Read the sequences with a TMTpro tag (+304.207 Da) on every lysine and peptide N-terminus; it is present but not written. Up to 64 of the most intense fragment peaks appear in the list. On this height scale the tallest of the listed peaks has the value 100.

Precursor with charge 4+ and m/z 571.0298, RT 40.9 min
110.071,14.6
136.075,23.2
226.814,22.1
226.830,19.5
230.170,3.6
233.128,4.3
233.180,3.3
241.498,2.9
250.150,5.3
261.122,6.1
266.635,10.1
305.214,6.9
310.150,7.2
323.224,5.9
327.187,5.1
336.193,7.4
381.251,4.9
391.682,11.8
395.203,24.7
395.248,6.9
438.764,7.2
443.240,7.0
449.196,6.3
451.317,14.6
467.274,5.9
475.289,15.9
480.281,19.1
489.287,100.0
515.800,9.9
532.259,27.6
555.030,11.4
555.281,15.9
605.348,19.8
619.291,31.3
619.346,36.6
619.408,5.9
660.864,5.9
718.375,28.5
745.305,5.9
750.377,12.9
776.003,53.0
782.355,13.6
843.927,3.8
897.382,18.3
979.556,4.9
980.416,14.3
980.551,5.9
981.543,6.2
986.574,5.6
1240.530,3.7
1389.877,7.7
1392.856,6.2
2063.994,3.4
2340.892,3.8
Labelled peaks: imm H at 110.07, imm Y at 136.08, PY-28 internal at 233.13, PY internal at 261.12, y4^2 at 266.64, tag ion at 305.21, y5^2 at 310.15, y6^2 at 391.68, y3 at 395.20, b4^2 at 395.25, b5^2 at 438.76, y7^2 at 449.20, b6-18^2 at 480.28, b6^2 at 489.29, y4 at 532.26, p-64^4 at 555.03, p-64^4 isotope at 555.28, y5 at 619.29, b8^2 at 619.35, b10^2 at 750.38, y6 at 782.36, y7 at 897.38, y8-64 at 980.42, y10-64 at 1240.53
Putative IDs:
1) RTQVSTPYM[Oxidation]DYSHGYR: 0.99
Molecular formula: C93[13C]7H150N26[15N]2O31S | Monoisotopic mass: 2280.0918 Da | Backbone bonds with an ion: 9 of 15 | Source protein: Uncharacterized protein (Bd2005, Q6MLK3) | Protein positions: 154-169 | Protein's organism: Bdellovibrio bacteriovorus | Observed mass: 2280.090 Da

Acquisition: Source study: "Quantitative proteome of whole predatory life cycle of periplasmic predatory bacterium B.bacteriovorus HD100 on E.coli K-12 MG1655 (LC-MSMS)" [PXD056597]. Sample species: Bdellovibrio bacteriovorus HD100. The sample: strain: HD100 and K-12 MG1655; material: cell pellet; genotype: wild type; medium: Ca/HEPES buffer. Digestion enzyme: trypsin. Data acquired on Orbitrap Fusion Lumos.